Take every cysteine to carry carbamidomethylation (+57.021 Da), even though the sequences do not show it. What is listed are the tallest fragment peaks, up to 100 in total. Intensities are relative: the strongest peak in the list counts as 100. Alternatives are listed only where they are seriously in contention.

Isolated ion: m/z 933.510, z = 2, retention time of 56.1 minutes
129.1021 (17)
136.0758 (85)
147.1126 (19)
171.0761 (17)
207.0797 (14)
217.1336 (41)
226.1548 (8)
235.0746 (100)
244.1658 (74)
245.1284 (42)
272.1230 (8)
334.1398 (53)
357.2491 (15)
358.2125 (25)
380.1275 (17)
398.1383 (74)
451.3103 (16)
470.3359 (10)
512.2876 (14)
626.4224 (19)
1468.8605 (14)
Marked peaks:
- 147.1126: y1
- 244.1658: y2
- 357.2491: y3
- 470.3359: y4
- 626.4224: y6
- 235.0746: b2
- 398.1383: b3
- 129.1021: y1-H2O
- 226.1548: y2-H2O
- 171.0761: b2-CH4SO
- 334.1398: b3-CH4SO
- 380.1275: b3-H2O
- 207.0797: a2
- 217.1336: internal-PF-CO
- 245.1284: internal-PF
- 272.1230: internal-VDG
- 358.2125: internal-PFL
- 136.0758: immonium Y
Call: M[+15.9949]SYPFLATVVDGVLLPK [good]
PTMs: oxidation on M1; Molecular formula: C88H140N18O24S; Theoretical neutral mass: 1865.0009 Da; Bond coverage: 7 of 16; Taxon: Equus caballus; Precursor neutral mass: 1865.005 Da; Residues whose order the peaks leave open: M1-S2, P4-D11, G12-V13

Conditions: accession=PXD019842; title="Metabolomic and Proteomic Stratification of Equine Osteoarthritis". Sample species: Equus caballus. Protease for the digest: trypsin. Recorded on Q Exactive.